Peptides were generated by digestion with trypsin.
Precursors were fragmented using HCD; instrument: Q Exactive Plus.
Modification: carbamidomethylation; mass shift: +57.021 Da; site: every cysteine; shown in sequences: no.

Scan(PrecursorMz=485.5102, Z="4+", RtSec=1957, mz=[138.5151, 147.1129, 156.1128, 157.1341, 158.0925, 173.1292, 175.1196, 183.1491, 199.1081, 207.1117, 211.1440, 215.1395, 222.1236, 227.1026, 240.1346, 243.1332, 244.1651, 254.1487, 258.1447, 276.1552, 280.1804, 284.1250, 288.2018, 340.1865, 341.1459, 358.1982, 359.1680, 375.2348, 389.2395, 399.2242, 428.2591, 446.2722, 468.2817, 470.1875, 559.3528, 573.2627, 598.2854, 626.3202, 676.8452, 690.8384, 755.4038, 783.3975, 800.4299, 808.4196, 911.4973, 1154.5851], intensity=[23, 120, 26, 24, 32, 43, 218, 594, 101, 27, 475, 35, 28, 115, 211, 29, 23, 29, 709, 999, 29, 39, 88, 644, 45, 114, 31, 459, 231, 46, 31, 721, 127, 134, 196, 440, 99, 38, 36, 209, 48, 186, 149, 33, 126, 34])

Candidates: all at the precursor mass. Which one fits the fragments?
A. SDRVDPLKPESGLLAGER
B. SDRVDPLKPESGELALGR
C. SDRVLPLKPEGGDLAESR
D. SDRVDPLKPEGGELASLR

Answer: D, SDRVDPLKPEGGELASLR. Ion matches (b and y): 5 for A, 5 for B, 2 for C and 12 for D.

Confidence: high
Fragment assignments: y(1)-17 at 158.0925, y(1) at 175.1196, y(5)(2+) at 280.1804, PEG internal at 284.1250, y(2) at 288.2018, PEGG internal at 341.1459, b(3) at 359.1680, y(3) at 375.2348, y(4)-18 at 428.2591, y(4) at 446.2722, LKPE internal at 468.2817, PEGGE internal at 470.1875, y(5) at 559.3528, b(5) at 573.2627, b(12)(2+) at 626.3202, b(13)(2+) at 690.8384, a(7) at 755.4038, b(7) at 783.3975, b(8) at 911.4973